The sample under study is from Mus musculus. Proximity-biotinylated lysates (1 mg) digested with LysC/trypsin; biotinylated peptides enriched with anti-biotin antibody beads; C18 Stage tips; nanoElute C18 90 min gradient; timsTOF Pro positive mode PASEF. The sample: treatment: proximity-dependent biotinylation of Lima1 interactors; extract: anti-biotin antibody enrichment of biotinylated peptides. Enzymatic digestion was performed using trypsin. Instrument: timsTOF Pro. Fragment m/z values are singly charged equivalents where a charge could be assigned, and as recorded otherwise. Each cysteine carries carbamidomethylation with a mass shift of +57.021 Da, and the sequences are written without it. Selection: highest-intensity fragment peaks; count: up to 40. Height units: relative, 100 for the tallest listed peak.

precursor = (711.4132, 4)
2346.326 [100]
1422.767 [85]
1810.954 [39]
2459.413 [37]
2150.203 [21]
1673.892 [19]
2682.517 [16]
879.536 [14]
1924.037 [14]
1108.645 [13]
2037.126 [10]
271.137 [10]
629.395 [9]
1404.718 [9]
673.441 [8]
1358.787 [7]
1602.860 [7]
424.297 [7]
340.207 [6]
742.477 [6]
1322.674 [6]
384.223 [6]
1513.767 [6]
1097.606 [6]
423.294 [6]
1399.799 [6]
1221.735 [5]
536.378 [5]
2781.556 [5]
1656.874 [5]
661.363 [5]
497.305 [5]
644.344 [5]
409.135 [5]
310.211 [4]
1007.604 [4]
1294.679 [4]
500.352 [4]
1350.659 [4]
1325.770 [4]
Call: AAQLLPVLLLHAEDHITQHLEIVLR
Estimated probability: 0.99
Mods: none
Chemical formula: C130H216N36O35
Precursor error: +0.3 ppm
Explained intensity: 71%
Bond coverage: 17 of 24
From protein: Dynein axonemal assembly factor 5 (Dnaaf5, B9EJR8)
Location: 377-401
Species: Mus musculus
Precursor neutral mass: 2841.624 Da
Stretches of unproven order: A1-Q3, P6-V7, E13-D14, I22-R25
Peak assignments:
2346.326 [100] y20
1422.767 [85] ?
1810.954 [39] y15
2459.413 [37] y21
2150.203 [21] y18
1673.892 [19] y14
2682.517 [16] y23-18
879.536 [14] y7
1924.037 [14] y16
1108.645 [13] y9
2037.126 [10] y17
271.137 [10] b3
629.395 [9] y5
1404.718 [9] ?
673.441 [8] int. PVLLLH
1358.787 [7] y11
1602.860 [7] y13
424.297 [7] ?
340.207 [6] ?
742.477 [6] y6
1322.674 [6] ?
384.223 [6] b4
1513.767 [6] ?
1097.606 [6] ?
423.294 [6] int. LLPV
1399.799 [6] ?
1221.735 [5] y10
536.378 [5] int. PVLLL
2781.556 [5] ?
1656.874 [5] y14-17
661.363 [5] ?
497.305 [5] b5
644.344 [5] ?
409.135 [5] ?
310.211 [4] int. LPV
1007.604 [4] y8
1294.679 [4] ?
500.352 [4] y4
1350.659 [4] ?
1325.770 [4] b24-18^2